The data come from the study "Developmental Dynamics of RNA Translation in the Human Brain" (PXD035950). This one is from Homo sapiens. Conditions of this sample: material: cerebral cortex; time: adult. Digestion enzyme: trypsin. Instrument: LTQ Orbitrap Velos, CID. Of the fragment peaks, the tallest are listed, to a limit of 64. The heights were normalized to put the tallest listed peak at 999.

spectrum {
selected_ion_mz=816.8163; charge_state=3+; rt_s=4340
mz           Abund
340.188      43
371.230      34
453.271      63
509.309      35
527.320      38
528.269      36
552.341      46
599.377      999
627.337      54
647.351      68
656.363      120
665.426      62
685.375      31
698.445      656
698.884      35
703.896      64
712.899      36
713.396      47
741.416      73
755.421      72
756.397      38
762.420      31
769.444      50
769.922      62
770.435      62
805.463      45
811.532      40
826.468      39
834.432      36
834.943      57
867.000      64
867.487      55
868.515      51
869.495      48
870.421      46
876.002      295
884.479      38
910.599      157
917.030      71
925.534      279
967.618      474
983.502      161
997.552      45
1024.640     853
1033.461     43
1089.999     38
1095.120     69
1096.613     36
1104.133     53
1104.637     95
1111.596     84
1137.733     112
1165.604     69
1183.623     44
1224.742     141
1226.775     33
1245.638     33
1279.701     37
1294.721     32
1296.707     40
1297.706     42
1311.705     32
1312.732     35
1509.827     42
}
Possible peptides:
1) IKPSTLQ[Deamidated]VENISIGGVLVPLELK - 98%
PTMs: deamidation on Q7
Chemical formula: C112H194N26O34
Calculated monoisotopic mass: 2447.4251 Da
Bond coverage: 15 of 22
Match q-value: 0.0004
Species: Homo sapiens
Observed mass: 2447.427 Da
Residues the ladder does not order: I1-K2, P3-T5, L6-Q7, P19-E21, L22-K23
Fragment assignments: {"340.19": "int PLE", "371.23": "y3-H2O", "453.27": "int PLEL", "509.31": "b5-H2O", "527.32": "b5", "528.27": "int PSTLQ[Deamidated]", "599.38": "y5", "627.34": "int PSTLQ[Deamidated]V", "647.35": "b12-H2O++", "656.36": "b12++", "698.45": "y6", "703.90": "b13-H2O++", "712.90": "b13++", "713.40": "b13++ isotope", "741.42": "b14++", "769.44": "b7", "769.92": "b15++", "811.53": "y7", "867.00": "b17-H2O++", "867.49": "b17-NH3++", "868.52": "b8", "876.00": "b17++", "910.60": "y8", "917.03": "b18-NH3++", "925.53": "b18++", "967.62": "y9", "997.55": "b9", "1024.64": "y10", "1095.12": "b21++", "1104.13": "y21++", "1104.64": "y21++ isotope", "1111.60": "b10", "1137.73": "y11", "1224.74": "y12", "1311.71": "b12"}